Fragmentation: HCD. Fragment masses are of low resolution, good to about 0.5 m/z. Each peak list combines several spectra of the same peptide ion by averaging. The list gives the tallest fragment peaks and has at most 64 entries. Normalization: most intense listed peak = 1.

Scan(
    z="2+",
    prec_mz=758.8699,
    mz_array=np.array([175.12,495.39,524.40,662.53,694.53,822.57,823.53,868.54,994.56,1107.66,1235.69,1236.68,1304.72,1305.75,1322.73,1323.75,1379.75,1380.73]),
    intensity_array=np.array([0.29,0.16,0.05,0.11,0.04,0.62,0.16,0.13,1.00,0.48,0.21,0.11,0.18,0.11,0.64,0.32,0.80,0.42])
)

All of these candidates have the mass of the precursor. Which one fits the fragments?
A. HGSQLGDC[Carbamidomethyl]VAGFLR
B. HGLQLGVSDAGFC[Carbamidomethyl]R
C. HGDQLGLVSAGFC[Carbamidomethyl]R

A
b and y ions with a match: 8 for A, 3 for B and 3 for C.

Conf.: almost certain
Fragment matches:
  175.12 y(1)+
  662.53 y(6)+
  822.57 y(7)+
  994.56 y(9)+
  1107.66 y(10)+
  1235.69 y(11)+
  1322.73 y(12)+
  1379.75 y(13)+
  1304.72 y(12)-H2O+
  495.39 a(5)+
  823.53 y(7)+ 13C
  1236.68 y(11)+ 13C
  1305.75 y(12)-H2O+ 13C
  1323.75 y(12)+ 13C
  1380.73 y(13)+ 13C